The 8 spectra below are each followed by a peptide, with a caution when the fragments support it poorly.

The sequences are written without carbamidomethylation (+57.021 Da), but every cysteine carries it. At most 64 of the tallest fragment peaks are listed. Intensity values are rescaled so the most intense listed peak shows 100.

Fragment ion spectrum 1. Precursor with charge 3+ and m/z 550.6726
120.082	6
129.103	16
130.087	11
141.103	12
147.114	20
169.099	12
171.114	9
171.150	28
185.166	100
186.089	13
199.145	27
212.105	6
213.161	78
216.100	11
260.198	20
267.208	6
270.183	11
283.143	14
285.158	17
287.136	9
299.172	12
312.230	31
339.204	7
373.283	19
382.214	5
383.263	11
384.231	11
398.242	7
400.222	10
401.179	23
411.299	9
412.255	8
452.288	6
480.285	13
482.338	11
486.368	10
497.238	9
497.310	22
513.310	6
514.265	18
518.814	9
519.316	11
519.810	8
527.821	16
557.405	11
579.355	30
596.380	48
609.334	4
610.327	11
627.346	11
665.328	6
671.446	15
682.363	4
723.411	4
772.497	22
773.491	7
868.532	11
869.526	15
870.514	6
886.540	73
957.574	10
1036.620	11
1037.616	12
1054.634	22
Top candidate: VLVVANPANTNALILK, probability 0.99
Error: +5.1 ppm
Neutral mass: 1648.996 Da
Peak annotations:
120.082	6	?
129.103	16	y1-H2O
130.087	11	y1-NH3
141.103	12	int(PA-CO)
147.114	20	y1
169.099	12	int(PA)
171.114	9	int(VA)
171.150	28	int(VV-CO)
185.166	100	a2
186.089	13	int(AN)
199.145	27	int(VV)
212.105	6	int(NP)
213.161	78	b2
216.100	11	int(NT)
260.198	20	y2
267.208	6	?
270.183	11	int(VVA)
283.143	14	int(ANP)
285.158	17	int(VAN)
287.136	9	int(ANT)
299.172	12	int(NAL)
312.230	31	b3
339.204	7	?
373.283	19	y3
382.214	5	?
383.263	11	?
384.231	11	?
398.242	7	?
400.222	10	int(TNAL)
401.179	23	int(ANTN)
411.299	9	b4
412.255	8	int(NALI)
452.288	6	?
480.285	13	?
482.338	11	b5
486.368	10	y4
497.238	9	?
497.310	22	?
513.310	6	?
514.265	18	?
518.814	9	y10-H2O++
519.316	11	?
519.810	8	?
527.821	16	y10++
557.405	11	y5
579.355	30	b6-NH3
596.380	48	b6
609.334	4	?
610.327	11	?
627.346	11	?
665.328	6	?
671.446	15	y6
682.363	4	?
723.411	4	?
772.497	22	y7
773.491	7	?
868.532	11	y8-H2O
869.526	15	?
870.514	6	?
886.540	73	y8
957.574	10	y9
1036.620	11	y10-H2O
1037.616	12	y10-H2O iso1
1054.634	22	y10

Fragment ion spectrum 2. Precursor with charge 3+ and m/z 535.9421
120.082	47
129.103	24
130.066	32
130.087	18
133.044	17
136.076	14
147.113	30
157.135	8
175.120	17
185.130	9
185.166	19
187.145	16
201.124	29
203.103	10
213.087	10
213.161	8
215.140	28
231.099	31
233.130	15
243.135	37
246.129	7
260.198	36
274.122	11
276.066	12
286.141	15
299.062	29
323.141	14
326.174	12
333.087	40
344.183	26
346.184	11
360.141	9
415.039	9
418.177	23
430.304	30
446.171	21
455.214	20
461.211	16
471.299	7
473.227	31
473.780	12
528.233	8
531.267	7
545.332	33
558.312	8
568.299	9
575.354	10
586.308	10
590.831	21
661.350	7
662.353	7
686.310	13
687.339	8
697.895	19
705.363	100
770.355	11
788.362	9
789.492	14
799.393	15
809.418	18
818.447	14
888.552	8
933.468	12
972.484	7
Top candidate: IETELSDICDGILK, probability 0.99
Error: +4.8 ppm
Neutral mass: 1604.804 Da
Peak annotations:
120.082	47	?
129.103	24	y1-H2O
130.066	32	?
130.087	18	y1-NH3
133.044	17	Imm-C(cam)
136.076	14	?
147.113	30	y1
157.135	8	?
175.120	17	?
185.130	9	?
185.166	19	?
187.145	16	y3++
201.124	29	int(LS)
203.103	10	int(ET-CO)
213.087	10	int(ET-H2O)
213.161	8	?
215.140	28	a2
231.099	31	int(ET)
233.130	15	?
243.135	37	b2
246.129	7	int(IC-CO)
260.198	36	y2
274.122	11	int(IC)
276.066	12	int(CD)
286.141	15	int(DGI)
299.062	29	?
323.141	14	?
326.174	12	b3-H2O
333.087	40	int(CDG)
344.183	26	b3
346.184	11	?
360.141	9	int(ETE)
415.039	9	?
418.177	23	?
430.304	30	y4
446.171	21	int(ICDG)
455.214	20	b4-H2O
461.211	16	?
471.299	7	?
473.227	31	b4
473.780	12	?
528.233	8	?
531.267	7	?
545.332	33	y5
558.312	8	a5
568.299	9	b5-H2O
575.354	10	?
586.308	10	b5
590.831	21	?
661.350	7	?
662.353	7	?
686.310	13	?
687.339	8	?
697.895	19	?
705.363	100	y6
770.355	11	b7-H2O
788.362	9	?
789.492	14	?
799.393	15	?
809.418	18	?
818.447	14	y7
888.552	8	?
933.468	12	y8
972.484	7	?

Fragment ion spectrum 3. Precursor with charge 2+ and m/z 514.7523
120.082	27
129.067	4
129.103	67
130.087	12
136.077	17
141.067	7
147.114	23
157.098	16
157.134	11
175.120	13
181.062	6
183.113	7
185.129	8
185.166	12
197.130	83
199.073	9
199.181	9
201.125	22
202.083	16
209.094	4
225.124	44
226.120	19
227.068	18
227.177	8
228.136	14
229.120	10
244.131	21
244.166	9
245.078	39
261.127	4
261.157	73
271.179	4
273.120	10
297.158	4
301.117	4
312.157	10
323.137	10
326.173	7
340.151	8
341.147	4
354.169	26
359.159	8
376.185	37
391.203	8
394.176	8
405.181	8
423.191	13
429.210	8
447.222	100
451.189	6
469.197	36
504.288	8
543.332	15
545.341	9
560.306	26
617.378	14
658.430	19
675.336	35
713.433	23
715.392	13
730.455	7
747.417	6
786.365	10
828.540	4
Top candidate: [Gln->pyro-Glu]-QLEDIADNK, probability 0.99
Error: +7.6 ppm
Neutral mass: 1027.490 Da
Peak annotations:
120.082	27	?
129.067	4	?
129.103	67	y1-H2O
130.087	12	y1-NH3
136.077	17	?
141.067	7	?
147.114	23	y1
157.098	16	?
157.134	11	int(IA-CO)
175.120	13	?
181.062	6	?
183.113	7	?
185.129	8	int(IA)
185.166	12	?
197.130	83	a2
199.073	9	?
199.181	9	?
201.125	22	int(DI-CO)
202.083	16	?
209.094	4	?
225.124	44	b2
226.120	19	?
227.068	18	int(ED-H2O)
227.177	8	?
228.136	14	?
229.120	10	int(DI)
244.131	21	y2-NH3
244.166	9	?
245.078	39	int(ED)
261.127	4	?
261.157	73	y2
271.179	4	?
273.120	10	?
297.158	4	?
301.117	4	int(ADN)
312.157	10	?
323.137	10	?
326.173	7	a3
340.151	8	?
341.147	4	?
354.169	26	b3
359.159	8	y3-NH3
376.185	37	y3
391.203	8	?
394.176	8	y7-NH3++
405.181	8	?
423.191	13	?
429.210	8	y4-H2O
447.222	100	y4
451.189	6	b4-H2O
469.197	36	b4
504.288	8	?
543.332	15	?
545.341	9	?
560.306	26	y5
617.378	14	?
658.430	19	?
675.336	35	y6
713.433	23	?
715.392	13	?
730.455	7	?
747.417	6	?
786.365	10	y7-H2O
828.540	4	?

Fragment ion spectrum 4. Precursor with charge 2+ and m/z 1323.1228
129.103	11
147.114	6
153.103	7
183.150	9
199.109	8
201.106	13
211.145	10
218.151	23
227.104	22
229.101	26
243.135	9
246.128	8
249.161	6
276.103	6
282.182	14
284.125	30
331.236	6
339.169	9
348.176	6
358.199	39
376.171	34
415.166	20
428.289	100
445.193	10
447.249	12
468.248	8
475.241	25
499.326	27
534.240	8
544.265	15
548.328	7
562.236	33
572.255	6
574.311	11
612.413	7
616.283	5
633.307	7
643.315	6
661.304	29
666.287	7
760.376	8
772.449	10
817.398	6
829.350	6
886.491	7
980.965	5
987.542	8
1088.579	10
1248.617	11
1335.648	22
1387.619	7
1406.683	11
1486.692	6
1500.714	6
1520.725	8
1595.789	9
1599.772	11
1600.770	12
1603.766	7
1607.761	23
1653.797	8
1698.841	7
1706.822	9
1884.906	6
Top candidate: YLSTQLFQSIREECEQM[Oxidation]QPEL, probability 0.60 or none of these, probability 0.40
Neutral mass: 2644.231 Da
Peak annotations:
129.103	11	?
147.114	6	?
153.103	7	?
183.150	9	?
199.109	8	?
201.106	13	?
211.145	10	?
218.151	23	?
227.104	22	?
229.101	26	?
243.135	9	y2-H2O
246.128	8	?
249.161	6	a2
276.103	6	?
282.182	14	?
284.125	30	?
331.236	6	?
339.169	9	?
348.176	6	?
358.199	39	y3
376.171	34	?
415.166	20	?
428.289	100	?
445.193	10	?
447.249	12	?
468.248	8	y4-H2O
475.241	25	?
499.326	27	?
534.240	8	?
544.265	15	?
548.328	7	?
562.236	33	?
572.255	6	?
574.311	11	?
612.413	7	?
616.283	5	?
633.307	7	?
643.315	6	?
661.304	29	?
666.287	7	?
760.376	8	?
772.449	10	?
817.398	6	?
829.350	6	?
886.491	7	?
980.965	5	?
987.542	8	?
1088.579	10	?
1248.617	11	?
1335.648	22	?
1387.619	7	?
1406.683	11	?
1486.692	6	?
1500.714	6	?
1520.725	8	?
1595.789	9	b13
1599.772	11	?
1600.770	12	?
1603.766	7	?
1607.761	23	?
1653.797	8	?
1698.841	7	?
1706.822	9	?
1884.906	6	b15

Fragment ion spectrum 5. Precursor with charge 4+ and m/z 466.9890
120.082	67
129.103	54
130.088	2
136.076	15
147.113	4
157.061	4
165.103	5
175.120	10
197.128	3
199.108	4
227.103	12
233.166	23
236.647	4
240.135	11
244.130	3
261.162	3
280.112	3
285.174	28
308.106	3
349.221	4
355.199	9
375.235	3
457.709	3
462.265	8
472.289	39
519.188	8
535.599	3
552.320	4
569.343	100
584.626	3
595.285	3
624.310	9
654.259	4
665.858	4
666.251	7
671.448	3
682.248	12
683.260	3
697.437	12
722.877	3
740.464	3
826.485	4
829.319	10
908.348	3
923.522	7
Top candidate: LFCDKDYPEKPPTVR, probability 0.99
Error: +4.3 ppm
Neutral mass: 1863.927 Da
Peak annotations:
120.082	67	Imm-F
129.103	54	?
130.088	2	?
136.076	15	Imm-Y
147.113	4	?
157.061	4	?
165.103	5	?
175.120	10	y1
197.128	3	?
199.108	4	int(PT)
227.103	12	int(PE)
233.166	23	a2
236.647	4	y4++
240.135	11	?
244.130	3	int(DK)
261.162	3	b2
280.112	3	int(FC-CO)
285.174	28	y5++
308.106	3	int(FC)
349.221	4	y6++
355.199	9	int(PEK)
375.235	3	y3
457.709	3	?
462.265	8	y8++
472.289	39	y4
519.188	8	int(CDKD)
535.599	3	y13+++
552.320	4	y5-NH3
569.343	100	y5
584.626	3	y14+++
595.285	3	?
624.310	9	?
654.259	4	?
665.858	4	?
666.251	7	?
671.448	3	?
682.248	12	?
683.260	3	?
697.437	12	y6
722.877	3	y12++
740.464	3	?
826.485	4	y7
829.319	10	?
908.348	3	?
923.522	7	y8

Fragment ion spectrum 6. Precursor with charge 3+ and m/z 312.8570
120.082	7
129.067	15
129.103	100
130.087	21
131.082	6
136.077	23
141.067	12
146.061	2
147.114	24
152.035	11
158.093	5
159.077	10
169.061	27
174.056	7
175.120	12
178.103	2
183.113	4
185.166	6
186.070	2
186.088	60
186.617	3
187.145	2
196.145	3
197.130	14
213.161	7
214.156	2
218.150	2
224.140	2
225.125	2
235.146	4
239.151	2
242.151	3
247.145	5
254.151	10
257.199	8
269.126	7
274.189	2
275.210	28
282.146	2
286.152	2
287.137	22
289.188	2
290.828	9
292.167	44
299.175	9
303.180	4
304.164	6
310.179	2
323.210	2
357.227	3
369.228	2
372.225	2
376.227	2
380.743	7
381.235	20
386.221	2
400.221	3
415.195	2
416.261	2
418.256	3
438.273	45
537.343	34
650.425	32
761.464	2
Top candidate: TGQIVYKK, probability 0.99
Error: +5.5 ppm
Neutral mass: 935.549 Da
Peak annotations:
120.082	7	?
129.067	15	?
129.103	100	y1-H2O
130.087	21	y1-NH3
131.082	6	a2
136.077	23	Imm-Y
141.067	12	b2-H2O
146.061	2	?
147.114	24	y1
152.035	11	?
158.093	5	int(GQ-CO)
159.077	10	b2
169.061	27	?
174.056	7	?
175.120	12	?
178.103	2	?
183.113	4	?
185.166	6	int(IV-CO)
186.070	2	?
186.088	60	int(GQ)
186.617	3	?
187.145	2	?
196.145	3	?
197.130	14	?
213.161	7	int(IV)
214.156	2	int(QI-CO)
218.150	2	?
224.140	2	?
225.125	2	?
235.146	4	?
239.151	2	?
242.151	3	int(QI)
247.145	5	?
254.151	10	?
257.199	8	y2-H2O
269.126	7	b3-H2O
274.189	2	?
275.210	28	y2
282.146	2	?
286.152	2	?
287.137	22	b3
289.188	2	?
290.828	9	?
292.167	44	int(YK)
299.175	9	int(GQI)
303.180	4	?
304.164	6	?
310.179	2	?
323.210	2	?
357.227	3	?
369.228	2	?
372.225	2	a4
376.227	2	int(IVY)
380.743	7	?
381.235	20	y6-NH3++
386.221	2	?
400.221	3	b4
415.195	2	?
416.261	2	?
418.256	3	y7++
438.273	45	y3
537.343	34	y4
650.425	32	y5
761.464	2	y6-NH3

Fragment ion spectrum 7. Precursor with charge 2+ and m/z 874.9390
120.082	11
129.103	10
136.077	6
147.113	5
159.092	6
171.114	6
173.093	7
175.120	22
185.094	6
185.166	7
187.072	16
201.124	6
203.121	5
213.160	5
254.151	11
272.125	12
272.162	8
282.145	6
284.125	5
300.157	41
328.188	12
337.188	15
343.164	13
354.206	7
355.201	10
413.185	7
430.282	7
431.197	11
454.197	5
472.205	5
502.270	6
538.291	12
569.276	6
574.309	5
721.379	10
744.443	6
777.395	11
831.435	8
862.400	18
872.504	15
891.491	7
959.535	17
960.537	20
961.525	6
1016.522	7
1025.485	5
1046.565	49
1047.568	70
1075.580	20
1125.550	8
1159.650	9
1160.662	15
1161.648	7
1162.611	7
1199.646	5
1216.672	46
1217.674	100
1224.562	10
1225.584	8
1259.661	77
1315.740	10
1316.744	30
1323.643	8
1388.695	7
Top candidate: TSTAEPSPSGIFWNVR, probability 0.99
Error: +6.0 ppm
Neutral mass: 1747.863 Da
Peak annotations:
120.082	11	Imm-F
129.103	10	?
136.077	6	?
147.113	5	?
159.092	6	Imm-W
171.114	6	?
173.093	7	?
175.120	22	y1
185.094	6	?
185.166	7	?
187.072	16	?
201.124	6	?
203.121	5	?
213.160	5	?
254.151	11	?
272.125	12	b3-H2O
272.162	8	?
282.145	6	int(PSP)
284.125	5	?
300.157	41	?
328.188	12	?
337.188	15	?
343.164	13	b4-H2O
354.206	7	?
355.201	10	int(PSGI)
413.185	7	?
430.282	7	?
431.197	11	?
454.197	5	?
472.205	5	b5-H2O
502.270	6	int(PSGIF)
538.291	12	y9++
569.276	6	?
574.309	5	y4
721.379	10	y5
744.443	6	?
777.395	11	?
831.435	8	?
862.400	18	?
872.504	15	?
891.491	7	y7
959.535	17	?
960.537	20	?
961.525	6	?
1016.522	7	?
1025.485	5	?
1046.565	49	?
1047.568	70	?
1075.580	20	y9
1125.550	8	?
1159.650	9	?
1160.662	15	?
1161.648	7	?
1162.611	7	y10
1199.646	5	?
1216.672	46	?
1217.674	100	?
1224.562	10	?
1225.584	8	?
1259.661	77	y11
1315.740	10	?
1316.744	30	?
1323.643	8	?
1388.695	7	y12

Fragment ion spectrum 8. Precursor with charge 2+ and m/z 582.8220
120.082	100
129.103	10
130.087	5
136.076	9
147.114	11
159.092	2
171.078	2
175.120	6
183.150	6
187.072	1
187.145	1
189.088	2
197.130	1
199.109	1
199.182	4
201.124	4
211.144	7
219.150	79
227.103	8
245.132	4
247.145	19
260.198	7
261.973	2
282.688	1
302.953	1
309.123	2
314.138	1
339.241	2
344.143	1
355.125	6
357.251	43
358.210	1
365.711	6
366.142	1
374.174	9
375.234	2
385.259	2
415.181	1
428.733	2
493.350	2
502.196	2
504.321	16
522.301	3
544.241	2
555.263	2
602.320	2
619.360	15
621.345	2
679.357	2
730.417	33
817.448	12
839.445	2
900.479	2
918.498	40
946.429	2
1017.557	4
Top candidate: FVTSPEFPLK, probability 0.99
Error: +5.8 ppm
Neutral mass: 1163.629 Da
Peak annotations:
120.082	100	Imm-F
129.103	10	y1-H2O
130.087	5	y1-NH3
136.076	9	?
147.114	11	y1
159.092	2	?
171.078	2	int(TS-H2O)
175.120	6	?
183.150	6	int(PL-CO)
187.072	1	?
187.145	1	?
189.088	2	int(TS)
197.130	1	?
199.109	1	int(PE-CO)
199.182	4	?
201.124	4	int(VT)
211.144	7	int(PL)
219.150	79	a2
227.103	8	int(PE)
245.132	4	?
247.145	19	b2
260.198	7	y2
261.973	2	?
282.688	1	?
302.953	1	?
309.123	2	?
314.138	1	int(SPE)
339.241	2	y3-H2O
344.143	1	?
355.125	6	?
357.251	43	y3
358.210	1	?
365.711	6	y6++
366.142	1	?
374.174	9	int(PEF)
375.234	2	?
385.259	2	?
415.181	1	int(TSPE)
428.733	2	?
493.350	2	?
502.196	2	?
504.321	16	y4
522.301	3	?
544.241	2	?
555.263	2	?
602.320	2	?
619.360	15	?
621.345	2	?
679.357	2	?
730.417	33	y6
817.448	12	y7
839.445	2	?
900.479	2	y8-H2O
918.498	40	y8
946.429	2	?
1017.557	4	y9

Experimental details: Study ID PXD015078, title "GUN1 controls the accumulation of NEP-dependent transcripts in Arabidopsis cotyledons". Sample origin: Arabidopsis thaliana. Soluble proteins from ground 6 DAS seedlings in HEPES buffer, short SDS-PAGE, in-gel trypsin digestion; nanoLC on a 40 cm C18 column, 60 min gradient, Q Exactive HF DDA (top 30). Proteins were cut into peptides with trypsin.